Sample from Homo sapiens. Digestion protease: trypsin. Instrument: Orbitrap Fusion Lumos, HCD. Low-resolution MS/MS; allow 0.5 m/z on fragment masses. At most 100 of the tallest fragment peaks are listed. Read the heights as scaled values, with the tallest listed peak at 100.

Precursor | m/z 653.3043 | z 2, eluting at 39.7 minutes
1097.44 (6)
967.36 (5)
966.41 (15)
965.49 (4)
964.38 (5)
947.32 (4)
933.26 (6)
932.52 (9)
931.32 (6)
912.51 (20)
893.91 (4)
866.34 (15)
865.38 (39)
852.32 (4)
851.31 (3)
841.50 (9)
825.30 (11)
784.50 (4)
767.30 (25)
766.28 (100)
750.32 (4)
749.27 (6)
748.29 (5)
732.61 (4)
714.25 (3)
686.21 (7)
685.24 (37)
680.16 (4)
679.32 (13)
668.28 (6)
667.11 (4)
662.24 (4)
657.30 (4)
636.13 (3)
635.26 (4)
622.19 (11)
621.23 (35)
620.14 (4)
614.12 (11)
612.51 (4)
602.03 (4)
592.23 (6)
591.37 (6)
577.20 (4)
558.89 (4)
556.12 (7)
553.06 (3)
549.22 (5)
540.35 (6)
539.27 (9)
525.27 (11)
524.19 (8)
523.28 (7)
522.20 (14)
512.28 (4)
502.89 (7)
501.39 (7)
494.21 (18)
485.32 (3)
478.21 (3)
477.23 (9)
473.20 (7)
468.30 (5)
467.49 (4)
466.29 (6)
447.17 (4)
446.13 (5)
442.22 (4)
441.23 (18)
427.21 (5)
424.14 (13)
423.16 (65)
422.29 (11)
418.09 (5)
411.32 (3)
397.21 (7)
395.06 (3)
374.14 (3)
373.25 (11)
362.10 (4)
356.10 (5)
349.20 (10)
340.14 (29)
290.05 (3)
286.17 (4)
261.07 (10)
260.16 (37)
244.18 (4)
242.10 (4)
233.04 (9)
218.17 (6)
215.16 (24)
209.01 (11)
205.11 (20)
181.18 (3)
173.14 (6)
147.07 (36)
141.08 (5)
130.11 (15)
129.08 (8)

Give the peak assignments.
| m/z | ion |
|---|---|
| 129.08 | y1-H2O |
| 130.11 | y1-NH3 |
| 141.08 | a2 |
| 147.07 | y1 |
| 260.16 | y2 |
| 373.25 | y3 |
| 374.14 | y3 13C |
| 427.21 | b5 |
| 524.19 | y4 |
| 539.27 | b6-NH3 |
| 556.12 | b6 |
| 621.23 | y5 |
| 622.19 | y5 13C |
| 657.30 | a7 |
| 668.28 | b7-NH3 |
| 685.24 | b7 |
| 686.21 | b7 13C |
| 933.26 | b9 |

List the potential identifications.
APSGNEEPC(+47.98)LLK
Confidence: very likely, 85%

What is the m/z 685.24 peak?
The m/z 685.24 peak is b7, meaning the first 7 residues (APSGNEE), charge 1+.